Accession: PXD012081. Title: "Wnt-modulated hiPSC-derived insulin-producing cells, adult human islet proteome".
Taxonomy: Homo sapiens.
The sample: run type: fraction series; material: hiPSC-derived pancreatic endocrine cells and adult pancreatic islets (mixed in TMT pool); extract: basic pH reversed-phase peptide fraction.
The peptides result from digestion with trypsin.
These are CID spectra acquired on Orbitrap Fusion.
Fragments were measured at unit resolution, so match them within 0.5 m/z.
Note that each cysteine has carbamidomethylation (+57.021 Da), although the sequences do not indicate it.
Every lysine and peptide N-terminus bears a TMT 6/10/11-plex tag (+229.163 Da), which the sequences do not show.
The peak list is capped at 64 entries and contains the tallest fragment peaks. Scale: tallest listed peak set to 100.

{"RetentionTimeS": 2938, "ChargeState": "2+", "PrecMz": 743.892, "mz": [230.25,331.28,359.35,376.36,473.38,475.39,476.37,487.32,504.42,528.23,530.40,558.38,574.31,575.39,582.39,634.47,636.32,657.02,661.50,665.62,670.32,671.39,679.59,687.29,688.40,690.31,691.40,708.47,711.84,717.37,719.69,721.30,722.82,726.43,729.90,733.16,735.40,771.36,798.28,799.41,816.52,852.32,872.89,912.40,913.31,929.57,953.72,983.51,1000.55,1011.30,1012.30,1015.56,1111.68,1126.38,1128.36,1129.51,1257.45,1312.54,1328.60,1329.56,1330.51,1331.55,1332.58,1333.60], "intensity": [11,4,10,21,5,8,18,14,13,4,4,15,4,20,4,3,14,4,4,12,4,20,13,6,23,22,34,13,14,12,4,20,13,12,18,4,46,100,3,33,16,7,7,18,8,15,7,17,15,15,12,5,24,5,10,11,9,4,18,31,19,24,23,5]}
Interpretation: MDCYNVVK
Estimated confidence: almost certain, 99%
Explained intensity: 27% | Cleavages seen: 6 of 7 | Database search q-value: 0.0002 | Source protein: Kelch-like protein 7 (KLHL7, Q8IXQ5) | Organism: Homo sapiens
What each peak is: y1 (376.36); y2 (475.39); y3 (574.31); y4 (688.40); b2 (476.37); b3 (636.32); b4 (799.41); b7 (1111.68); y1-NH3 (359.35); a4 (771.36)